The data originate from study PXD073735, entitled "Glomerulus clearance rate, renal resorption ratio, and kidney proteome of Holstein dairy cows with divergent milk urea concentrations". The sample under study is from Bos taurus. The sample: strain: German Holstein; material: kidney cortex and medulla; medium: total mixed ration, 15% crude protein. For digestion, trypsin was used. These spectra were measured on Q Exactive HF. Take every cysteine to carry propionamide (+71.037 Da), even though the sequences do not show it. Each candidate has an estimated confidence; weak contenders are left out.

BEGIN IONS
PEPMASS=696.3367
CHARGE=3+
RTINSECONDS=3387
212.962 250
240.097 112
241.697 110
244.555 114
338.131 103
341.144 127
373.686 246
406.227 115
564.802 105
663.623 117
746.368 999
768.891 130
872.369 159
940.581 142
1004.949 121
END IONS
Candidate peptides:
1) MGGETPELGLEQVPQDASTK (prob. 0.60)
Measured neutral mass: 2085.988 Da
Annotation: [(341.144, "internal-PQD"), (373.686, "y7(2+)"), (406.227, "y4"), (746.368, "y7"), (872.369, "b9")]